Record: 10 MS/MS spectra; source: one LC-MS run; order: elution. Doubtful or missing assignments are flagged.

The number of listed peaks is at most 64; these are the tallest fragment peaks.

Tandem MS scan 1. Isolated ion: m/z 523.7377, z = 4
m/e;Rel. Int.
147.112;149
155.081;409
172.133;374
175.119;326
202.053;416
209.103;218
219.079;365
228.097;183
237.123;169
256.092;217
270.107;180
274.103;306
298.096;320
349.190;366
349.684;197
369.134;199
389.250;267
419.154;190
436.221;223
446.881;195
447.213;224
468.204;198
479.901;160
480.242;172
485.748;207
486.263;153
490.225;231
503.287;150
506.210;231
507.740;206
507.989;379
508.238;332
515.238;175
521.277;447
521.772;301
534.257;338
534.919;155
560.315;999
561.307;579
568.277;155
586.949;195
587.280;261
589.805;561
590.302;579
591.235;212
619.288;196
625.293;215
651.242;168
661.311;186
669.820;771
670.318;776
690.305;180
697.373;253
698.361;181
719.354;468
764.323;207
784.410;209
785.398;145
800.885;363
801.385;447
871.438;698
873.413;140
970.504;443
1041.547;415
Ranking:
  AM[+15.9949]NGTYVC[+58.0055]HAVSSHGNITR (confidence 0.90)
Peaks accounted for: y1 (175.119); y3 (389.250); y4 (503.287); y5 (560.315); y6 (697.373); y6++ (349.190); y7 (784.410); y8 (871.438); y8++ (436.221); y9 (970.504); y9++ (485.748); y10 (1041.547); y10++ (521.277); y11++ (589.805); y12++ (670.318); y12+++ (447.213); y13+++ (480.242); y14++ (801.385); y15+++ (568.277); y16+++ (587.280); y17+++ (625.293); b2 (219.079); y4-NH3 (486.263); y12-H2O++ (661.311); b2-CH4SO (155.081); p-CH4SO++++ (507.740); int(HA) (209.103); p-CH4SO++++ M+1 (507.989); p-CH4SO++++ M+2 (508.238); y11++ M+1 (590.302)

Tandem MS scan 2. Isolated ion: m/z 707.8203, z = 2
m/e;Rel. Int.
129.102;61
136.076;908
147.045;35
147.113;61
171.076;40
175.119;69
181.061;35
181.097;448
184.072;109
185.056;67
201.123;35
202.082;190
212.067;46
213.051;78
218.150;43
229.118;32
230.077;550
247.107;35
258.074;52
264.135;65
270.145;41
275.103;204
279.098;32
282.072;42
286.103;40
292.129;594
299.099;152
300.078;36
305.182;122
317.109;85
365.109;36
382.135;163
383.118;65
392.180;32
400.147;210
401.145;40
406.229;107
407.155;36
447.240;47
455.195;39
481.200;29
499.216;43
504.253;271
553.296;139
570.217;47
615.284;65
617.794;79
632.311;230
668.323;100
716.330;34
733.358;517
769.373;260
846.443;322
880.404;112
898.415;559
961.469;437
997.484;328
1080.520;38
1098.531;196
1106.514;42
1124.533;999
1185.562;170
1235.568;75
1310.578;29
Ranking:
  N(+0.98)NSTVETN(+0.98)FTSAK (confidence 0.50)
  NN(+0.98)STVETN(+0.98)FTSAK (confidence 0.45)
Too few site-determining ions to place the modification firmly.
Peaks accounted for (top candidate): y1 (147.113); y2 (218.150); y3 (305.182); y4 (406.229); y5 (553.296); y6 (668.323); y7 (769.373); y8 (898.415); y9 (997.484); y10 (1098.531); y11 (1185.562); b2 (230.077); b3 (317.109); y1-H2O (129.102); y2-NH3 (201.123); y8-H2O (880.404); y10-H2O (1080.520); b2-H2O (212.067); b2-NH3 (213.051); b3-H2O (299.099); b4-H2O (400.147); b5-H2O (499.216); a2 (202.082)

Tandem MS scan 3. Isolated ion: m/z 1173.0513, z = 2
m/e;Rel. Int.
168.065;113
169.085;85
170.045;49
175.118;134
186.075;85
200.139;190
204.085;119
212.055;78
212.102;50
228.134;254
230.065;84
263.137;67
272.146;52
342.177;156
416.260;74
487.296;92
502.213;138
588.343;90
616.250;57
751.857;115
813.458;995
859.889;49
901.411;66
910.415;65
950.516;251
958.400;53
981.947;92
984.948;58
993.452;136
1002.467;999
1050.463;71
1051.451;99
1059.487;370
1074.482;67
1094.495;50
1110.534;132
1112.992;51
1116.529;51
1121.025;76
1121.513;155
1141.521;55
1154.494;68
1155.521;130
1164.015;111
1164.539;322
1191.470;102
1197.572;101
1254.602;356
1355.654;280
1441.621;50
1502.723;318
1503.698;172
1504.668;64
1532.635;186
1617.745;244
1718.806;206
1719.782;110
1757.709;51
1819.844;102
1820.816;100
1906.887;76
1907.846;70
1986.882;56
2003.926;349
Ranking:
  NINPSTTNFTGSC[+58.0055]HPQTAQLR (confidence 0.90)
Peaks accounted for: y1 (175.118); y3 (416.260); y4 (487.296); y5 (588.343); y7 (813.458); y8 (950.516); y13 (1503.698); y14 (1617.745); y15 (1718.806); y15++ (859.889); y16 (1819.844); y16++ (910.415); y17 (1906.887); y18 (2003.926); y18++ (1002.467); y19++ (1059.487); b2 (228.134); b3 (342.177); b14 (1532.635); y9-NH3 (1094.495); y16-H2O++ (901.411); y18-NH3 (1986.882); y18-H2O++ (993.452); a2 (200.139); p-NH3++ (1164.539); int(NP) (212.102)

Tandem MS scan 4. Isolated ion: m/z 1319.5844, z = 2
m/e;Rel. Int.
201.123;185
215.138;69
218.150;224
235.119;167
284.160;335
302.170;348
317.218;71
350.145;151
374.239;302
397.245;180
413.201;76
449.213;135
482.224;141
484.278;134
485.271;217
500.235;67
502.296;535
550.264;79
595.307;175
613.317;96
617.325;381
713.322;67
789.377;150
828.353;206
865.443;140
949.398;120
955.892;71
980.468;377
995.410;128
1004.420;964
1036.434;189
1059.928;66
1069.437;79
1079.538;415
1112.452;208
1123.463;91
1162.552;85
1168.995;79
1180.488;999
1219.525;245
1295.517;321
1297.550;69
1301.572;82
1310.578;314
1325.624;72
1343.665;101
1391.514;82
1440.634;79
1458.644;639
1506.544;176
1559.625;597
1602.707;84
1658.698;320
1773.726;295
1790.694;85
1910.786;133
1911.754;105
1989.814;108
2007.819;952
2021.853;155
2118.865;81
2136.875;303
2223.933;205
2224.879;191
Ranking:
  TVTISEPHN[+0.9840]VTYNGSSC[+58.0055]GDDQGVAK (confidence 0.90)
Peaks accounted for: y2 (218.150); y3 (317.218); y4 (374.239); y6 (617.325); y8 (789.377); y13 (1295.517); y15 (1559.625); y16 (1658.698); y17 (1773.726); y18 (1910.786); y18++ (955.892); y19 (2007.819); y19++ (1004.420); y21 (2223.933); y21++ (1112.452); y22++ (1168.995); y23++ (1219.525); b2 (201.123); b3 (302.170); b8 (865.443); b9 (980.468); b10 (1079.538); b12 (1343.665); b19 (2021.853); b20 (2136.875); y5-NH3 (485.271); y19-H2O (1989.814); y19-H2O++ (995.410); b3-H2O (284.160); b4-H2O (397.245); b5-H2O (484.278); b6-H2O (613.317); b12-H2O (1325.624); b20-H2O (2118.865); b20-H2O++ (1059.928); p-H2O++ (1310.578); int(TI) (215.138); int(PH) (235.119); int(PHN[+0.9840]) (350.145); int(PHN[+0.9840]V) (449.213); int(PHN[+0.9840]VT) (550.264); int(PHN[+0.9840]VTY) (713.322)

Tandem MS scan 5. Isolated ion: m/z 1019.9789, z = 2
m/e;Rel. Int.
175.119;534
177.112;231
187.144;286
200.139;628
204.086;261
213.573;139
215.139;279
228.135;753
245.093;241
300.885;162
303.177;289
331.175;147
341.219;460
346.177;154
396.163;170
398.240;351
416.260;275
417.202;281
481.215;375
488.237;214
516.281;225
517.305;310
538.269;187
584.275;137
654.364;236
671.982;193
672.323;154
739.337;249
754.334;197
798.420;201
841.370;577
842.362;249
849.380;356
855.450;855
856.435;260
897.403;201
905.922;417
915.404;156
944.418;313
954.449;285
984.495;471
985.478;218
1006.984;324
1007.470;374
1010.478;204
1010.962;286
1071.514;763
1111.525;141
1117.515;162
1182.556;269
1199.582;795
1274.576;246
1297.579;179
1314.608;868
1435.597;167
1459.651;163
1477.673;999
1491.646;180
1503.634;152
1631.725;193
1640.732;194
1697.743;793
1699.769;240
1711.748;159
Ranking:
  NLLGYYN(+0.98)QSEGGSHTIQR selected as M+1 (confidence 0.90)
Molecular formula: C87H132N26O31 | Theoretical neutral mass: 2036.9552 Da
Peaks accounted for: y1 (175.119); y2 (303.177); y3 (416.260); y4 (517.305); y5 (654.364); y7 (798.420); y8 (855.450); y9 (984.495); y10 (1071.514); y11 (1199.582); y12 (1314.608); y13 (1477.673); y13++ (739.337); y14 (1640.732); y15 (1697.743); y15++ (849.380); y16++ (905.922); b2 (228.135); b3 (341.219); b4 (398.240); b12 (1297.579); y11-NH3 (1182.556); y13-H2O (1459.651); y16-NH3++ (897.403); b14-H2O (1503.634); a2 (200.139); p-H2O++ (1010.478); p-NH3++ (1010.962); int(TI-CO) (187.144); int(TI) (215.139)

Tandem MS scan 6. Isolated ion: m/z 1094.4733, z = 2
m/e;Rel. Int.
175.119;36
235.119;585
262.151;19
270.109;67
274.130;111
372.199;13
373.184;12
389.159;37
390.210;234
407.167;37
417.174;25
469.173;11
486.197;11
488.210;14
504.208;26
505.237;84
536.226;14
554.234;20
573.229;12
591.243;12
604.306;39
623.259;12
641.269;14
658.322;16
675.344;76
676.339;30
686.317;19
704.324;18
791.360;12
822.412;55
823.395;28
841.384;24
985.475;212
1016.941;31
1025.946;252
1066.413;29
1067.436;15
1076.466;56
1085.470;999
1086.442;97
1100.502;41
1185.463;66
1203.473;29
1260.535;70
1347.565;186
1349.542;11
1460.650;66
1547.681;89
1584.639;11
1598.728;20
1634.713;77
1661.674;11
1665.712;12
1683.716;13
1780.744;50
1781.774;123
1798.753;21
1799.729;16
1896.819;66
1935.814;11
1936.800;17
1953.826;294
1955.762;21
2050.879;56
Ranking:
  HPGNFSSLSC[+58.0055]DYFAVN[+0.9840]QSR (confidence 0.85)
  anything else (confidence 0.15)
Peaks accounted for: y1 (175.119); y2 (262.151); y3 (390.210); y4 (505.237); y5 (604.306); y6 (675.344); y7 (822.412); y8 (985.475); y9 (1100.502); y16 (1896.819); y17 (1953.826); y18 (2050.879); y18++ (1025.946); b2 (235.119); b11 (1203.473); b14 (1584.639); b15 (1683.716); b16 (1798.753); y3-H2O (372.199); y3-NH3 (373.184); y4-NH3 (488.210); y6-NH3 (658.322); y17-H2O (1935.814); y17-NH3 (1936.800); y18-H2O++ (1016.941); b3-H2O (274.130); b4-NH3 (389.159); b5-NH3 (536.226); b6-NH3 (623.259); b11-H2O (1185.463); b15-H2O (1665.712); b16-H2O (1780.744); p-H2O++ (1085.470)

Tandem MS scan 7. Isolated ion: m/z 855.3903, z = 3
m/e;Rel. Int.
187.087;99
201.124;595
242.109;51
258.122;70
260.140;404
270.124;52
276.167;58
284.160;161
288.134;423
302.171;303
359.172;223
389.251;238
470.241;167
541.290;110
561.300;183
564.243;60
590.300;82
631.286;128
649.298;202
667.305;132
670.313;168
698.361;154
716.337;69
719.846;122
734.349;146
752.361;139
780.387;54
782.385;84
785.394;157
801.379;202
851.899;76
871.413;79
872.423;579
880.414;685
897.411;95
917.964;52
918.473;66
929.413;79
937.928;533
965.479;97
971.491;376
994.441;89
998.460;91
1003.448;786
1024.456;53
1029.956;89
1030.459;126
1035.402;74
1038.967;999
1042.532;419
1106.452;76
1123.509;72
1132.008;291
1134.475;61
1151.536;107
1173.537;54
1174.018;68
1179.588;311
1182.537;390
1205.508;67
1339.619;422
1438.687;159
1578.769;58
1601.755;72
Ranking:
  TVTWAMNGTYVC[+58.0055]HAVSSHGN[+0.9840]ITR (confidence 0.85)
  anything else (confidence 0.15)
Peaks accounted for: y2 (276.167); y3 (389.251); y5 (561.300); y6 (698.361); y7 (785.394); y8 (872.423); y9 (971.491); y10 (1042.532); y11 (1179.588); y11++ (590.300); y17++ (937.928); y18++ (1003.448); y19++ (1038.967); y20++ (1132.008); y21++ (1182.537); b2 (201.124); b3 (302.171); y17-NH3++ (929.413); y18-H2O++ (994.441); y19-H2O++ (1029.956); y19-NH3++ (1030.459); y21-NH3++ (1174.018); b3-H2O (284.160); b4-H2O (470.241); int(TW-CO) (260.140); int(TW-H2O) (270.124); int(TW) (288.134); int(TWA) (359.172)

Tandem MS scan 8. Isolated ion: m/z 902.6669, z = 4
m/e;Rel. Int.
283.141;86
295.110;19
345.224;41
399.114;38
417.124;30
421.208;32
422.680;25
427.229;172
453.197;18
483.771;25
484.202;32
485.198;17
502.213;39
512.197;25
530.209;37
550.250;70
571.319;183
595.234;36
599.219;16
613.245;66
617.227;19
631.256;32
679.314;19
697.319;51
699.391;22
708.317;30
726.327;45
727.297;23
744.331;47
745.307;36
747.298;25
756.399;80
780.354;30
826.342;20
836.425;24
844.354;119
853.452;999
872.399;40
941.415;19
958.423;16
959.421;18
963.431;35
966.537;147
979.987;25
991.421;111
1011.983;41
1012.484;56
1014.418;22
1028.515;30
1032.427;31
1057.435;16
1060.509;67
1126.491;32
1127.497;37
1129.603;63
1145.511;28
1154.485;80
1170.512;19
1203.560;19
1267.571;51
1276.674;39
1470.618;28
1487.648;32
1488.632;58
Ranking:
  EGDN[+0.9840]ITLQC[+58.0055]LGNGNPPPEEFM[+15.9949]FYLPGQPEGIR (confidence 0.90)
Peaks accounted for: y3 (345.224); y5 (571.319); y7 (756.399); y8 (853.452); y8++ (427.229); y9 (966.537); y9++ (483.771); y10 (1129.603); y11 (1276.674); y17++ (1011.983); y18++ (1060.509); b4 (417.124); b5 (530.209); b6 (631.256); b8 (872.399); b14 (1488.632); y8-NH3 (836.425); y17-CH4SO++ (979.987); y18-CH4SO++ (1028.515); b4-H2O (399.114); b5-H2O (512.197); b6-H2O (613.245); b7-H2O (726.327); b14-H2O (1470.618); a5 (502.213); int(PGQ) (283.141); int(FM[+15.9949]) (295.110); int(PPPE) (421.208); int(PPEE) (453.197); int(PPPEE) (550.250); int(PPPEEF) (697.319); int(PPEEFM[+15.9949]) (747.298); y17++ M+1 (1012.484)

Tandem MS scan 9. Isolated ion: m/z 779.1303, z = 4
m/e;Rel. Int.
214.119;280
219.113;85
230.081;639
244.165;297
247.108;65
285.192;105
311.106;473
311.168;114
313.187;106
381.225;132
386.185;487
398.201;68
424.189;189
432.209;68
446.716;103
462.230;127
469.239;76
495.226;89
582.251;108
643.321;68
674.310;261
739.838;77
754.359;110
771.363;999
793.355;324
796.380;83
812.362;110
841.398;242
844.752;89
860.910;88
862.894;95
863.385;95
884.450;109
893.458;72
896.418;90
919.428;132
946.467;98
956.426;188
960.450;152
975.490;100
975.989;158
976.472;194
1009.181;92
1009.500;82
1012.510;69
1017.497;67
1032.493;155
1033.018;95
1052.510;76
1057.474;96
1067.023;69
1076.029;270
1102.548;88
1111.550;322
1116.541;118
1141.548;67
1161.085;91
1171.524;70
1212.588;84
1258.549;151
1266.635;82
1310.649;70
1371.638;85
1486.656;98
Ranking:
  YM[+15.9949]LASPNVASILLTHN[+0.9840]LSNTNSC[+58.0055]NVHPK (confidence 0.90)
Peaks accounted for: y2 (244.165); y3 (381.225); y8 (956.426); y9 (1057.474); y10 (1171.524); y11 (1258.549); y12 (1371.638); y13 (1486.656); y14++ (812.362); y15++ (862.894); y16++ (919.428); y19++ (1076.029); y20++ (1111.550); y21++ (1161.085); y23++ (1266.635); y23+++ (844.752); b2 (311.106); b3 (424.189); b4 (495.226); b5 (582.251); b7 (793.355); y19-H2O++ (1067.023); y20-H2O++ (1102.548); b2-CH4SO (247.108); int(SPNV) (398.201); int(PNVAS) (469.239)

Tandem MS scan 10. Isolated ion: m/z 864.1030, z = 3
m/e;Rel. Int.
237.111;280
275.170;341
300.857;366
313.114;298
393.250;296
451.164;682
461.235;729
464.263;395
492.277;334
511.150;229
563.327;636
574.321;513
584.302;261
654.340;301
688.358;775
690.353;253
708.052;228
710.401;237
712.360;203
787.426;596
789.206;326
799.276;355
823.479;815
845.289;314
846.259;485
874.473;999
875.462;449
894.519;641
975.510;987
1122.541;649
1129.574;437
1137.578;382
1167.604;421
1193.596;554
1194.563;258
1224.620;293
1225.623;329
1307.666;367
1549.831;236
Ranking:
  VNLHVFLATGN(+0.98)GTAAM(+15.99)TSVNLGEQK selected as M+1 (confidence 0.90)
Molecular formula: C111H181N31O38S | Theoretical neutral mass: 2588.2905 Da
Peaks accounted for: y2 (275.170); y4 (461.235); y5 (574.321); y6 (688.358); y7 (787.426); y8 (874.473); y9 (975.510); y10 (1122.541); y11 (1193.596); b4 (464.263); b5 (563.327); b6 (710.401); b7 (823.479); b8 (894.519); b11 (1167.604); b11++ (584.302); b12 (1224.620); y11-CH4SO (1129.574); b13-H2O (1307.666); b13-H2O++ (654.340); b14-NH3++ (690.353); b12 M+1 (1225.623)

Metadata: Taxon: Cricetulus griseus. The study characterises the cell surface proteome (surfaceome) of Chinese hamster ovary (CHO) production cells by cell surface capture of N-glycoproteins, combined with mRNA expression data, to find growth and survival signaling receptors and ligands. It is a descriptive inventory without experimental groups. The sample: strain: CHO cells; material: cells; extract: cell surface capture N-glycopeptides (biotin hydrazide, streptavidin, PNGaseF release). Peptides were produced with trypsin as the protease. Tandem mass spectra were obtained on Q Exactive HF-X.